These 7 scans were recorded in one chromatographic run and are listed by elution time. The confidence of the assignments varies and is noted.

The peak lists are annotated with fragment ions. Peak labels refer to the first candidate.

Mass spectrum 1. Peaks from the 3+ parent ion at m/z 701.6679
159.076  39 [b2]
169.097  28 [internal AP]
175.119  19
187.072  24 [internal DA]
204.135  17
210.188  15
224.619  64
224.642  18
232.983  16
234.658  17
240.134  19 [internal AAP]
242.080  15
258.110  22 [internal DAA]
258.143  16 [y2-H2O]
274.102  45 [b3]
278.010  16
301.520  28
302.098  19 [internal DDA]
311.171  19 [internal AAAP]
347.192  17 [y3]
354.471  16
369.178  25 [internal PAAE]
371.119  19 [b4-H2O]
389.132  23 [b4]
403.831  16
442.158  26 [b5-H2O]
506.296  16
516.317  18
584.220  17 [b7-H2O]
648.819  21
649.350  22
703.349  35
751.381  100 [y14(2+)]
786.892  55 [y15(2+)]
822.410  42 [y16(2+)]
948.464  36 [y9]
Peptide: TGDDAAAPAAEK[+57.0215]AESADKAEK
Certainty: very low, 30%
Lower-ranked matches: TGDDAAAPAAE[+57.0215]KAESADKAEK (very low, 5%); another sequence or form (moderate, 65%)
Precursor neutral mass: 2101.982 Da

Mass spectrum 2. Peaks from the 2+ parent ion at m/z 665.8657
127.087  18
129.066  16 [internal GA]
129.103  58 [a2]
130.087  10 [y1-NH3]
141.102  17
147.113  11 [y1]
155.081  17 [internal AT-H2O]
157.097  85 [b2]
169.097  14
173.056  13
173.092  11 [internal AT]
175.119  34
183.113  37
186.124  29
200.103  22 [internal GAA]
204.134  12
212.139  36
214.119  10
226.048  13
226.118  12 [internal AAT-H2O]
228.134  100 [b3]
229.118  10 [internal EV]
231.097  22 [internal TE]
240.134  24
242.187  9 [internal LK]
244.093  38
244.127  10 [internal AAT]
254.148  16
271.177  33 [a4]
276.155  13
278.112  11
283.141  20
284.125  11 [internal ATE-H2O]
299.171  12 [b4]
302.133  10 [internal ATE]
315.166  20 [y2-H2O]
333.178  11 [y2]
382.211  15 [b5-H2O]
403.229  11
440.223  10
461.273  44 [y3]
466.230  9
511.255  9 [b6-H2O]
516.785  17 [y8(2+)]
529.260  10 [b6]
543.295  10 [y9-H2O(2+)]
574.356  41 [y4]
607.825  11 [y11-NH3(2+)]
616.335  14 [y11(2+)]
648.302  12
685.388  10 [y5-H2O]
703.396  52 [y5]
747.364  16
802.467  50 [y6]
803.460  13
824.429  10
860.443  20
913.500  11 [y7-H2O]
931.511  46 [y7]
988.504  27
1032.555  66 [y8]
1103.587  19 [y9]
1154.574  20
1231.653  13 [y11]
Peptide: VGAATEVELKE[+57.0215]K
Certainty: low, 55%
Lower-ranked matches: VGAATEVELK[+57.0215]EK (very low, 15%); another sequence or form (very low, 30%)
Precursor neutral mass: 1329.717 Da

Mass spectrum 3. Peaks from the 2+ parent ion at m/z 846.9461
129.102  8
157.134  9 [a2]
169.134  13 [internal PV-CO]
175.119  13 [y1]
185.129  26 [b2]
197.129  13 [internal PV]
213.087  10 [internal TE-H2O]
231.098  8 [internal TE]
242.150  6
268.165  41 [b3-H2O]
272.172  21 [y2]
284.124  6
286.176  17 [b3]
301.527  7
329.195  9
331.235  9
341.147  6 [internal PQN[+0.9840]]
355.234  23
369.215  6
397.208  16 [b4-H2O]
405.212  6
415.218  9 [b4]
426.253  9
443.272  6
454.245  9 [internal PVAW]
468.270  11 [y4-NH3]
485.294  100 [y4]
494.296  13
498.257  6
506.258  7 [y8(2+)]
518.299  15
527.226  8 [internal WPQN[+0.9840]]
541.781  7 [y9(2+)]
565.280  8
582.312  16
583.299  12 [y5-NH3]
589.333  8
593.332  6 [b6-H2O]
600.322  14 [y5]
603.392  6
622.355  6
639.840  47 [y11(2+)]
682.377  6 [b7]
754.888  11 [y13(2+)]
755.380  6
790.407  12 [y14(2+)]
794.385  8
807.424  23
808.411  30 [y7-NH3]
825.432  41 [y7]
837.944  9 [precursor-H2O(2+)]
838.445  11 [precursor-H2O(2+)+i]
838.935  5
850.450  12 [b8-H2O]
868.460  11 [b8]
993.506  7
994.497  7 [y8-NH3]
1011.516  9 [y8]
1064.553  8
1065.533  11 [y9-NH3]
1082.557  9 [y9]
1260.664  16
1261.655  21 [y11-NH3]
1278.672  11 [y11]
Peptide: LATEPVAWPQN[+0.9840]GRPR
Certainty: very high, 99%
Chemical formula: C75H117N23O22; Backbone bonds with an ion: 11 of 14; Protein match: Polyketide synthase (C4TAR0); Residues: 349-363; Precursor neutral mass: 1691.878 Da; Order not fixed by the main ion series: P5-V6, P9-Q10, G12-R13

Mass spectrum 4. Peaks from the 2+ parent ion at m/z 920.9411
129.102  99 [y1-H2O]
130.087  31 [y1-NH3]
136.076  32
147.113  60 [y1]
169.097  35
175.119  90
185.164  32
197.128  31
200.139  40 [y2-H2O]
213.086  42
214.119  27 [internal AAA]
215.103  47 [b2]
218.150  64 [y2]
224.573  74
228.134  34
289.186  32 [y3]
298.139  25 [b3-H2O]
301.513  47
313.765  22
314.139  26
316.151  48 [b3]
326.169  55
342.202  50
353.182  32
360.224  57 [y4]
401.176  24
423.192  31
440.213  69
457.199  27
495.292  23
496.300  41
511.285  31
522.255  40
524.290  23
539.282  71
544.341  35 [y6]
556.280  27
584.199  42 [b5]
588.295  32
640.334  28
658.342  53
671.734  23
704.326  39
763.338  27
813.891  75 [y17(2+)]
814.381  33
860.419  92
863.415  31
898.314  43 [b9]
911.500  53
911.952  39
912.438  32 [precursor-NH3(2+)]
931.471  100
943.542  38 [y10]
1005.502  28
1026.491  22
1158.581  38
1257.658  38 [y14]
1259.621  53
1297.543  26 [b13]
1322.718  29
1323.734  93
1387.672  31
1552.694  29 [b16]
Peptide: VDTMDGAADKAAELAAAAK with a sodium ion in place of a proton (+21.982 Da) (unlocalised)
Certainty: high, 90%
Protein match: Succinate--CoA ligase [ADP-forming] subunit beta (sucC, A0ABY6IA98); Residues: 375-393; Precursor neutral mass: 1839.868 Da

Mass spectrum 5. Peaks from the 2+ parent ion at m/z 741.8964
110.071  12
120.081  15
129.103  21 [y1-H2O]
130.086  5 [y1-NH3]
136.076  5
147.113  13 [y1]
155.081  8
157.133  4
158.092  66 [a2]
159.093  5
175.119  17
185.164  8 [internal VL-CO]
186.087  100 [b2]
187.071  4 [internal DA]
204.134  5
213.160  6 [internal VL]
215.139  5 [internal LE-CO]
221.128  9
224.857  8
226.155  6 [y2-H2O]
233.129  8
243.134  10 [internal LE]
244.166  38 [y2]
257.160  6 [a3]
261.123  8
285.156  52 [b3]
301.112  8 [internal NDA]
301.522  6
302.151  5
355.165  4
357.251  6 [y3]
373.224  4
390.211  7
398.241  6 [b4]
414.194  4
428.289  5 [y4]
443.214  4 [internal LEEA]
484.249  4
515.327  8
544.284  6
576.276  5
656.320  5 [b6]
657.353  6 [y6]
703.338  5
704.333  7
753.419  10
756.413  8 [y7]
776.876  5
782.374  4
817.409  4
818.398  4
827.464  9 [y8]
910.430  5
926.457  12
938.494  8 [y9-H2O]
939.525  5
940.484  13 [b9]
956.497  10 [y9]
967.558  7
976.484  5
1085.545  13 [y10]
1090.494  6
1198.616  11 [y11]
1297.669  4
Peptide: [+57.0215]-GAVLEEAVNDALPK
Certainty: moderate, 75%
Lower-ranked matches: another sequence or form (very low, 25%)
Precursor neutral mass: 1481.778 Da

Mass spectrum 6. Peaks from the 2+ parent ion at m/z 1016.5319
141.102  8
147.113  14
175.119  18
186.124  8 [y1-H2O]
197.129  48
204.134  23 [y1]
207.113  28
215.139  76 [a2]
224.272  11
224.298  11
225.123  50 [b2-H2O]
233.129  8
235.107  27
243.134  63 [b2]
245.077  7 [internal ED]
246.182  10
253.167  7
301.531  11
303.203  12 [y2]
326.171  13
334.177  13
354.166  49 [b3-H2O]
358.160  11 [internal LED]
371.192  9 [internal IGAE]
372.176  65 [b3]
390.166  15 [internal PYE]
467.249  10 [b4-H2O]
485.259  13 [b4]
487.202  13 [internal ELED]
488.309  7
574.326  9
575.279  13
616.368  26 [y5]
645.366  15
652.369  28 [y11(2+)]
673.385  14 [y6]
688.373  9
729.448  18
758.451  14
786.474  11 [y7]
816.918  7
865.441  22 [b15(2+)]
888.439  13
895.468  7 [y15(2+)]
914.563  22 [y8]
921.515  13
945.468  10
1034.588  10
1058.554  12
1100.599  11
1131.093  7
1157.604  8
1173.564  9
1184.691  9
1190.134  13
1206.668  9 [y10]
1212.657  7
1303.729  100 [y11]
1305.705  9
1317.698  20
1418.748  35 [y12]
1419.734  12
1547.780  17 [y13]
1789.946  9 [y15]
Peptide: EIELEDPYEKIGAELVK[+57.0215]
Certainty: low, 40%
Lower-ranked matches: EIELEDPYEK[+57.0215]IGAELVK (very low, 30%); another sequence or form (very low, 30%)
Precursor neutral mass: 2031.049 Da

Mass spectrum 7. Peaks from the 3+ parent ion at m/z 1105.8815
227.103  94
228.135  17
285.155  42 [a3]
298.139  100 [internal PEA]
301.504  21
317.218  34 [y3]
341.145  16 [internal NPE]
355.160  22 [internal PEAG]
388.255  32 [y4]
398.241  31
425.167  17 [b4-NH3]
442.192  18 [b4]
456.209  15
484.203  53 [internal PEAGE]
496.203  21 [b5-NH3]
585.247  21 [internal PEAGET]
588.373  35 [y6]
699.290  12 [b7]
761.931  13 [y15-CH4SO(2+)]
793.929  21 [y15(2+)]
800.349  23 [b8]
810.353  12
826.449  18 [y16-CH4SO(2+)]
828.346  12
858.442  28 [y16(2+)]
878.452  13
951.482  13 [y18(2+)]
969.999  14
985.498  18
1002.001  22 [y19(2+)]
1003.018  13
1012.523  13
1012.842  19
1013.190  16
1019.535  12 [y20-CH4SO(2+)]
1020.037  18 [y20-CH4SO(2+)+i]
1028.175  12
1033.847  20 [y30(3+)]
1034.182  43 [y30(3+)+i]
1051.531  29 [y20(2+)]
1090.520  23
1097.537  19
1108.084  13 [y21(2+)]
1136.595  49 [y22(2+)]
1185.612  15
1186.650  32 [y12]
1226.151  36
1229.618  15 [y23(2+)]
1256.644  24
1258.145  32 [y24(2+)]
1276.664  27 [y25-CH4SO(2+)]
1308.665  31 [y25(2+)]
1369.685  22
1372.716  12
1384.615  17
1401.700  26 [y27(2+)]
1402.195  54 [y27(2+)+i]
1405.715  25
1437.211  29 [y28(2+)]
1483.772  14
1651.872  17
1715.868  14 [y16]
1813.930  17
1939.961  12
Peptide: TNPEAGETGWGLVTADEPM[+15.9949]RPGTTLESLAGLK at M+1
Certainty: very high, 98%
Chemical formula: C142H228N38O51S; Backbone bonds with an ion: 17 of 31; Precursor neutral mass: 3314.623 Da (M+1 peak); Order not fixed by the main ion series: T1-N2, P3-E4, G6-E7, A15-D16, P18-R20, P21-E26, S27-L28, G30-K32

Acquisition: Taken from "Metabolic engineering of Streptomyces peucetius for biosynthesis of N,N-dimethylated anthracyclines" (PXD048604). The sample derives from Streptomyces peucetius subsp. caesius. Enzyme used for proteolysis: trypsin. Spectra from Q Exactive HF, fragmentation method HCD.